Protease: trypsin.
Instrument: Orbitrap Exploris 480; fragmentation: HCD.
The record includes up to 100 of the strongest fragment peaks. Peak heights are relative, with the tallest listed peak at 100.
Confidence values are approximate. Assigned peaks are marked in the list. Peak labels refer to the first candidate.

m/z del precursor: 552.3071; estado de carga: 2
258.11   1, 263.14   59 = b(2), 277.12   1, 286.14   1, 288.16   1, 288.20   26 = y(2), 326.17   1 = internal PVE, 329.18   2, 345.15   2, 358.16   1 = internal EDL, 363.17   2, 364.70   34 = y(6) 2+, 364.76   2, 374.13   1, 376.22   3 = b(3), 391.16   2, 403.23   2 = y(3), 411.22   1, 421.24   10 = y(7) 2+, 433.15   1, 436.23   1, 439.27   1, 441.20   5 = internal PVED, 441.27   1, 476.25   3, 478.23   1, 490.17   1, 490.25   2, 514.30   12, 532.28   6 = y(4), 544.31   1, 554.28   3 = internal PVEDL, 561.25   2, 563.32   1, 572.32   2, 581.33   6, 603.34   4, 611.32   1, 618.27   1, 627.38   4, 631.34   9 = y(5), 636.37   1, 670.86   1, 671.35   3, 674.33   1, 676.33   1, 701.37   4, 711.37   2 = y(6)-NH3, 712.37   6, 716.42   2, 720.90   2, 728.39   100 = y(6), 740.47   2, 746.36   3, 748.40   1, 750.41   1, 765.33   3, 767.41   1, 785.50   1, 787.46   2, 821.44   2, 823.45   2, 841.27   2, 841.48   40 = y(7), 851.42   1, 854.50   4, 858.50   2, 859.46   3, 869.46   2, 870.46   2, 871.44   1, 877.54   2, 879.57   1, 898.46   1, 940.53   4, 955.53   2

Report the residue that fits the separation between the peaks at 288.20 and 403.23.
A residue mass of 115.03, that of aspartate (D), matches the observed gap of 115.03.

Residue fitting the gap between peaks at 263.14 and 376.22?
A residue mass of 113.08, that of leucine or isoleucine (L/I), matches the observed gap of 113.08.

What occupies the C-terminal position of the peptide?
R, arginine.

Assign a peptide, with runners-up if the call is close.
YVLPVEDLR
Estimated probability: 0.99